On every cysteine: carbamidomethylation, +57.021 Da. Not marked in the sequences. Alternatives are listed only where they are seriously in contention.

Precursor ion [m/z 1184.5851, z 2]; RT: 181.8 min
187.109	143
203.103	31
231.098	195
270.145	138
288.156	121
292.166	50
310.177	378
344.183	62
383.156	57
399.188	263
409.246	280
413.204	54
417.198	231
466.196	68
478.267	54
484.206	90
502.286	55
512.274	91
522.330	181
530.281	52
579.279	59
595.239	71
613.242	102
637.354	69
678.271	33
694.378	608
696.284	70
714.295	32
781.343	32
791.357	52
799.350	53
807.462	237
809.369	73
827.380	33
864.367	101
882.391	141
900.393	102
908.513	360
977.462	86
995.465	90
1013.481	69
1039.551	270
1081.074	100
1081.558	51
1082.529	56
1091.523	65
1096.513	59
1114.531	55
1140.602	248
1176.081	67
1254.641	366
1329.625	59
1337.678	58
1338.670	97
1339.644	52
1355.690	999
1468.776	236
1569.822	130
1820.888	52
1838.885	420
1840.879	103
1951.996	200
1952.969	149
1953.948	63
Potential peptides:
- SVTELN(-nh3)GDTITNTMTLGDIVYK	70%
Marked peaks:
187.109	143 b2
203.103	31 internal TE-CO
231.098	195 internal TE
270.145	138 b3-H2O
288.156	121 b3
292.166	50 y2-H2O
310.177	378 y2
344.183	62 internal TEL
383.156	57 internal LN(-nh3)GD
399.188	263 b4-H2O
409.246	280 y3
413.204	54 ?
417.198	231 b4
466.196	68 ?
478.267	54 ?
484.206	90 ?
502.286	55 a5
512.274	91 b5-H2O
522.330	181 y4
530.281	52 b5
579.279	59 ?
595.239	71 ?
613.242	102 ?
637.354	69 y5
678.271	33 ?
694.378	608 y6
696.284	70 ?
714.295	32 ?
781.343	32 b8-H2O
791.357	52 ?
799.350	53 b8
807.462	237 y7
809.369	73 ?
827.380	33 ?
864.367	101 ?
882.391	141 b9-H2O
900.393	102 b9
908.513	360 y8
977.462	86 ?
995.465	90 b10-H2O
1013.481	69 b10
1039.551	270 y9
1081.074	100 ?
1081.558	51 ?
1082.529	56 y20-H2O^2+
1091.523	65 ?
1096.513	59 b11-H2O
1114.531	55 b11
1140.602	248 y10
1176.081	67 p-NH3^2+
1254.641	366 y11
1329.625	59 b13
1337.678	58 y12-H2O
1338.670	97 y12-NH3
1339.644	52 ?
1355.690	999 y12
1468.776	236 y13
1569.822	130 y14
1820.888	52 y17-H2O
1838.885	420 y17
1840.879	103 ?
1951.996	200 ?
1952.969	149 ?
1953.948	63 ?

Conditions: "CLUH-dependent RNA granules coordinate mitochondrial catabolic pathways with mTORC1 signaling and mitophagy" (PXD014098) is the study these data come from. Species of origin: Mus musculus. Sample conditions: material: primary hepatocytes; genotype: liver-specific Cluh knockout. Proteins were subjected to digestion with trypsin. Measured on Q Exactive (HCD).